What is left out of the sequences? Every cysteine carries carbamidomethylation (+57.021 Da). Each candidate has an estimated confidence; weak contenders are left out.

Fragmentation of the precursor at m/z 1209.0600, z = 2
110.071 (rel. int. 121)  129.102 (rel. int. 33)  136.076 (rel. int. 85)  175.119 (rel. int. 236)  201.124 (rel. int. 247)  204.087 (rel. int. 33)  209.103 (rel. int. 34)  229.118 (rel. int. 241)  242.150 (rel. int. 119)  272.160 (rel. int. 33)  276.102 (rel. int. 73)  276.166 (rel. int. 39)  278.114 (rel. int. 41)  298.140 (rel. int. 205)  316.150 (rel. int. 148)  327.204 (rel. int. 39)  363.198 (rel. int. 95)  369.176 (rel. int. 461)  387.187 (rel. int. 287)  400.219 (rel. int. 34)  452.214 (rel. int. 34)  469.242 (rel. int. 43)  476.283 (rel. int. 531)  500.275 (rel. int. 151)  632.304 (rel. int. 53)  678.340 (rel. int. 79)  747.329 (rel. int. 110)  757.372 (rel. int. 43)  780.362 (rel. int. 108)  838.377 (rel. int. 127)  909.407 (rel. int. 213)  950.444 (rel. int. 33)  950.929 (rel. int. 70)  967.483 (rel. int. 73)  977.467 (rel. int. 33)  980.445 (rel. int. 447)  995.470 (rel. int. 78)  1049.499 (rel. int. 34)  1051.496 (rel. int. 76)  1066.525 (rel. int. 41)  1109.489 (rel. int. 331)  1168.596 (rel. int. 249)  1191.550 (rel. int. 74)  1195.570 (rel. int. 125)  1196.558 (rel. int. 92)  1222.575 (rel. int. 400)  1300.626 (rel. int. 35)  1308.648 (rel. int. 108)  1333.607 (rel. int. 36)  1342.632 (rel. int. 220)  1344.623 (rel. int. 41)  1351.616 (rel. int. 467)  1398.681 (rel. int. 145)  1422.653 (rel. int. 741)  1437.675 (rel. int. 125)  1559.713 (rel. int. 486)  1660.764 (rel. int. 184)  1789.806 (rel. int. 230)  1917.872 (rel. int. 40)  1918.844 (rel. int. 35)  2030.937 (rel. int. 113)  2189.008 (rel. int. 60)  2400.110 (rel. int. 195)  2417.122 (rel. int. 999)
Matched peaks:
  175.119 y1 +R
  276.166 y2 +T
  363.198 y3 +S
  476.283 y4 +L
  678.340 y6 +SD
  838.377 y7 +C
  909.407 y8 +A
  980.445 y9 +A
  1109.489 y10 +E
  1222.575 y11 +L
  1351.616 y12 +E
  1422.653 y13 +A
  1559.713 y14 +H
  780.362 y14^2+
  1660.764 y15 +T
  1789.806 y16 +E
  1917.872 y17 +Q
  2030.937 y18 +L
  1051.496 y19^2+ +A
  2189.008 y20 +S
  229.118 b2 +DI
  316.150 b3 +S
  387.187 b4 +A
  500.275 b5 +L
  757.372 b7 +QE
  995.470 b9 +TH
  1066.525 b10 +A
  1195.570 b11 +E
  1308.648 b12 +L
  1437.675 b13 +E
  1333.607 y12-18
  950.444 y17-18^2+
  950.929 y17-17^2+
  298.140 b3-18
  369.176 b4-18
  977.467 b9-18
  1049.499 b10-17
  201.124 a2
  967.483 a9
  2417.122 p
  209.103 int(HA)
  242.150 int(LQ)
  272.160 int(ISA)
  400.219 int(SALQ)
  110.071 imm(H)
Best candidate: DISALQETHAELEAACSDLSTR (very high)
Calculated monoisotopic mass: 2416.1176 Da
Share of listed intensity explained: 85%
From protein: Muscle-specific protein 300 kDa isoform X1 (LOC118265080, A0A9R0F4L3)
Residues: 15434-15455
Species: Spodoptera frugiperda
Order taken from the database: D1-I2, S17-D18

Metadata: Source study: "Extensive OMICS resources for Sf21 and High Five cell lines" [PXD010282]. Organisms in this study: Spodoptera frugiperda and Trichoplusia ni. Recorded for this sample: strain: Sf21; material: cells; extract: tryptic peptides, high pH reversed-phase prefractionated; method: MaxQuant Andromeda peak list, HCD FTMS. Protease: trypsin. Charge deconvolution was applied to those fragments whose charge was readable.